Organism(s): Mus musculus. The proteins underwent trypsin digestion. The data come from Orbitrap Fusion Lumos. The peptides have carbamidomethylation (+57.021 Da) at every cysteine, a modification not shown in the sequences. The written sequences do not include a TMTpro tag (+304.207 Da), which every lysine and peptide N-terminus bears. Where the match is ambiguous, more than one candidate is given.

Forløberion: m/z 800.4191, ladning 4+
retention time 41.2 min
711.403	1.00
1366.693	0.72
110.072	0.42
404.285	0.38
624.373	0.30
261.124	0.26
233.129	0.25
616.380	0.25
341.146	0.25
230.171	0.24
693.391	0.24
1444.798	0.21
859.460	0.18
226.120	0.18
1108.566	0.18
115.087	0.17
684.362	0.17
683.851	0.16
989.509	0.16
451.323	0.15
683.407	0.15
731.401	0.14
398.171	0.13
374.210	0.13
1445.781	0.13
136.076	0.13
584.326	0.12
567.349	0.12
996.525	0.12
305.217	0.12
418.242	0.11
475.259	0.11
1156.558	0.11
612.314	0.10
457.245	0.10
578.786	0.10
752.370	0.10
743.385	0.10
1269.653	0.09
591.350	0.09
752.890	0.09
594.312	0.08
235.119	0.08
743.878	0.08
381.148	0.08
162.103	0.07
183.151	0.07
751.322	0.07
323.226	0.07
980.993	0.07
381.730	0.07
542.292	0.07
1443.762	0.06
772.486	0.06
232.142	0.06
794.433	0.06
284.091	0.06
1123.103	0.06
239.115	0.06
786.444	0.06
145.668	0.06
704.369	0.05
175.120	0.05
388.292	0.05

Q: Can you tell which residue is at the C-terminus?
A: Arginine, i.e. R.

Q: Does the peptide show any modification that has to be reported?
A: No reportable modification.

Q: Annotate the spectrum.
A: y1 175.12, y2 232.14, y4 418.24, y6 616.38, y7 731.40, y8 859.46, y9 996.53, y10 1156.56, y10++ 578.79, y11 1269.65, y12 1366.69, y12++ 683.85, y13++ 752.37, y17++ 989.51, b1 404.29, b2 567.35, b3 624.37, b4 711.40, b8 1108.57, y13-H2O++ 743.39, y13-NH3++ 743.88, y17-NH3++ 980.99, b4-H2O 693.39, a4 683.41, int(PQ) 226.12, int(PY-CO) 233.13, int(HP) 235.12, int(TH) 239.12, int(PY) 261.12, int(PQD) 341.15, int(IPY) 374.21, int(PQDG) 398.17, int(PYLT) 475.26, int(PYLTH) 612.31, int(PLCHQD) 751.32, immonium H 110.07, immonium Y 136.08, tag ion 305.22

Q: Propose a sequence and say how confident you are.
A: VYGSPQDGIPYLTHPLCHQDVVSVGR (confidence 99%)

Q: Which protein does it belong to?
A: Probable thioesterase PNKD (Pnkd, Q69ZP3), residues 193 to 218.

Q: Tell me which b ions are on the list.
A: b1, b2, b3, b4 and b8.

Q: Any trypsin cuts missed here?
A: None were missed.

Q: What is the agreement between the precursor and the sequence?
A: By calculation the m/z is 800.4136, which means an error of +6.9 ppm.